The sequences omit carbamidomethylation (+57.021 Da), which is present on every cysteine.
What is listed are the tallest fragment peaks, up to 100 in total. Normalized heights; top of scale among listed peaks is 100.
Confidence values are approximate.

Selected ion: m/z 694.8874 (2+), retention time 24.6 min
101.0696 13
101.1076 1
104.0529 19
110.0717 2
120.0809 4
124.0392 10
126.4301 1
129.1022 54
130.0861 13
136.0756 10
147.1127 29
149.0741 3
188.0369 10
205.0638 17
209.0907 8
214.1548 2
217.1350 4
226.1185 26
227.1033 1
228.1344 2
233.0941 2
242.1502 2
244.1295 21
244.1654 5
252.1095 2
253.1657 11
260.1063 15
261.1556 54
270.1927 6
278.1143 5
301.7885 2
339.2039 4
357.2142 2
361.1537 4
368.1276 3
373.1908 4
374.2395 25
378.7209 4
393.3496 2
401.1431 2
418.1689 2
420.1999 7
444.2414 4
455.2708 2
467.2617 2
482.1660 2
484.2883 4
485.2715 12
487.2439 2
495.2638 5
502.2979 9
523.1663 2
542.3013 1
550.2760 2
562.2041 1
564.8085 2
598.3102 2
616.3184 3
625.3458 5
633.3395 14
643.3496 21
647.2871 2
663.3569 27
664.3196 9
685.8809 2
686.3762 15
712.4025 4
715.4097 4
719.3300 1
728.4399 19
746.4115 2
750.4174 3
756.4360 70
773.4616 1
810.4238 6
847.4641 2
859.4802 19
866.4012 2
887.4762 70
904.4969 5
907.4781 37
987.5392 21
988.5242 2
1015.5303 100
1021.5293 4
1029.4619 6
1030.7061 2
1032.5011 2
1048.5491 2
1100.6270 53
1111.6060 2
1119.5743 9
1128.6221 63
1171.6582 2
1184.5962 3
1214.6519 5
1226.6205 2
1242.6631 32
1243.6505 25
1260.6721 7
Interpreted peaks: 101.0696 (imm Q) | 101.1076 (imm K) | 104.0529 (imm M) | 129.1022 (y_1-H2O) | 130.0861 (y_1-NH3) | 147.1127 (y_1) | 214.1548 (internal QL-CO) | 228.1344 (internal LN) | 242.1502 (internal QL) | 244.1295 (y_2-NH3) | 253.1657 (b_2-NH3) | 260.1063 (internal MQ) | 261.1556 (y_2) | 270.1927 (b_2) | 357.2142 (y_3-NH3) | 373.1908 (internal IMQ) | 374.2395 (y_3) | 378.7209 (b_7 2+) | 444.2414 (b_8 2+) | 455.2708 (b_4) | 484.2883 (y_4-H2O) | 485.2715 (y_4-NH3) | 502.2979 (y_4) | 542.3013 (b_5) | 564.8085 (b_10 2+) | 616.3184 (y_5-NH3) | 625.3458 (b_6-H2O) | 633.3395 (y_5) | 643.3496 (b_6) | 685.8809 (prec-H2O 2+) | 686.3762 (prec-NH3 2+) | 728.4399 (a_7) | 756.4360 (b_7) | 847.4641 (y_7) | 859.4802 (a_8) | 887.4762 (b_8) | 987.5392 (a_9) | 1015.5303 (b_9) | 1048.5491 (y_9) | 1100.6270 (a_10) | 1111.6060 (b_10-NH3) | 1119.5743 (y_10) | 1128.6221 (b_10) | 1242.6631 (b_11)
Candidates: {"IRANSTIMQLNK": "very high, 99%"}
Backbone bonds with an ion: 10 of 11
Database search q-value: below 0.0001
Observed mass: 1387.760 Da
Order taken from the database: I1-R2
Likely co-fragmented peptide: M[Oxidation]NVYFNEASGNK, 2+, precursor 695.31. Ions: 361.1537 (b_3) | 719.3300 (y_7) | 866.4012 (y_8) | 1029.4619 (y_9)

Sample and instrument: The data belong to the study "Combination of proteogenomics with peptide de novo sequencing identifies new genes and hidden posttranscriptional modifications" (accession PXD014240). Source species: Sordaria macrospora. Sample conditions: strain: R19027 (wild type); genotype: wild type; genome: PRJNA391581; material: mycelium; time: 7 days; medium: BMM liquid medium; method: trypsin digestion, pH 8. Cleavage enzyme: trypsin.